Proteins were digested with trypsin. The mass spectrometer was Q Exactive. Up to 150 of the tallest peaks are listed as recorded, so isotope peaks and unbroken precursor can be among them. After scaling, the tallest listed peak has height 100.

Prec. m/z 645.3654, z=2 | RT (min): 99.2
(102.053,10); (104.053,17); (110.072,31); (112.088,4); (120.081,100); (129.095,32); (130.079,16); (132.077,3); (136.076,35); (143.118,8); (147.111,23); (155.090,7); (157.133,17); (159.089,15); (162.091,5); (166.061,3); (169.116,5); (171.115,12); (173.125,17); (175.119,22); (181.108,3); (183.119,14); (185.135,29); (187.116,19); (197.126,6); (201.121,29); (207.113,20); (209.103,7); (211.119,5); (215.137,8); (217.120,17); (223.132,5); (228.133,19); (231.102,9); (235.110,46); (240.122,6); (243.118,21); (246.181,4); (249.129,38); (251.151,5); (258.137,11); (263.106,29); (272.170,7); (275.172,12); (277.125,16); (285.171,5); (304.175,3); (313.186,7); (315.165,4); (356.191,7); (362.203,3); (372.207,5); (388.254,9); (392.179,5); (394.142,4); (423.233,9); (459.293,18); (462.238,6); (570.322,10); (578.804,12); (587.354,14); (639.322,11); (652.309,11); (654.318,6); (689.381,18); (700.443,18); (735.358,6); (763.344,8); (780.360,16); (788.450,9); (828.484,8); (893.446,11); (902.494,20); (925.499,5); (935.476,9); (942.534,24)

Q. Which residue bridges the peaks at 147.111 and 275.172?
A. Difference 128.061, in line with glutamine (Q) (residue mass 128.059).

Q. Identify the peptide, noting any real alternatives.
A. FSLNQIQALQK (prob. 99%)

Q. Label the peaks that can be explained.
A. Imm-F (120.081), b2 (235.110), y8 (942.534), y1 (147.111), a2 (207.113), y6 (700.443), y4 (459.293), y5 (587.354), y2 (275.172), y5-NH3 (570.322), y3 (388.254), y7 (828.484), int LNQ (356.191), int IQA (313.186), b4 (462.238), y8-NH3 (925.499), int SLN (315.165)

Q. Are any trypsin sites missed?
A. The peptide contains none.

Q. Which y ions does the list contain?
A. y1, y2, y3, y4, y5, y6, y7 and y8.

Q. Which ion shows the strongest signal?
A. The ion Imm-F accounts for m/z 120.081: the immonium ion of phenylalanine.